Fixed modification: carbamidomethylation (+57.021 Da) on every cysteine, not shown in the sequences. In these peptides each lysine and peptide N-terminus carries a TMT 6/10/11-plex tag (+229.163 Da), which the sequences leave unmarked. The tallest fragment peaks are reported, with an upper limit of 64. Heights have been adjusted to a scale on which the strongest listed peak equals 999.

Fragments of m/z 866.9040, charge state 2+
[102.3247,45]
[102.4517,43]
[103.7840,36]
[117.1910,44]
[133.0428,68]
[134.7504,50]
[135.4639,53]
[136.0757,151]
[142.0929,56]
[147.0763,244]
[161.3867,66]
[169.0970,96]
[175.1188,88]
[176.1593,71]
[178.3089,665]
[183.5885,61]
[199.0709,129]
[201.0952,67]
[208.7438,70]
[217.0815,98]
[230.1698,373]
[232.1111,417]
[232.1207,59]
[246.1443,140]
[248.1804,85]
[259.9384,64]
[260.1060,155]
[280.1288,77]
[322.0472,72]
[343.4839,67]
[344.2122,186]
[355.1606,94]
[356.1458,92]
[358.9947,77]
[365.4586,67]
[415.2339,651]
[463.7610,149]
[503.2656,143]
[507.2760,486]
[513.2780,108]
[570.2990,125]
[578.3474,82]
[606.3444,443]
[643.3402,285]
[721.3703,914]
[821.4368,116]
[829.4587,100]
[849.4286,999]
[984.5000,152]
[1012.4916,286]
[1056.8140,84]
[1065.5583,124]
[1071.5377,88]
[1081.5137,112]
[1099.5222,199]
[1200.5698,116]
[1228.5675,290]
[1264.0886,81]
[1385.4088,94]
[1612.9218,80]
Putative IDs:
1. NYVDQYSEVCVQ 99%
Modifications: only the fixed ones | Theoretical neutral mass: 1731.7977 Da | Mass error: -2.4 ppm | Explained intensity: 58% | Backbone bonds with an ion: 10 of 11 | Peptide ends: one end was not made by the enzyme
Fragment annotation: {"849.43": "b5", "721.37": "b4", "507.28": "b2", "606.34": "b3", "232.11": "internal VC-CO", "230.17": "whole tag", "1228.57": "b8", "1012.49": "b6", "147.08": "y1", "1099.52": "b7", "344.21": "b1", "260.11": "internal VC", "984.50": "a6", "136.08": "Imm-Y", "246.14": "y2", "199.07": "internal SE-H2O", "1200.57": "a8", "821.44": "a5", "1081.51": "b7-H2O", "217.08": "internal SE", "578.35": "a3", "133.04": "Imm-C(cam)"}

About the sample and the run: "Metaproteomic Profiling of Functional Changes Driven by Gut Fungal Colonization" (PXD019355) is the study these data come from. The sample analysed here came from Mus musculus. Recorded for this sample: material: jejunal tissue. The digest was prepared with trypsin. MS2 spectra: HCD, acquired on Orbitrap Fusion Lumos.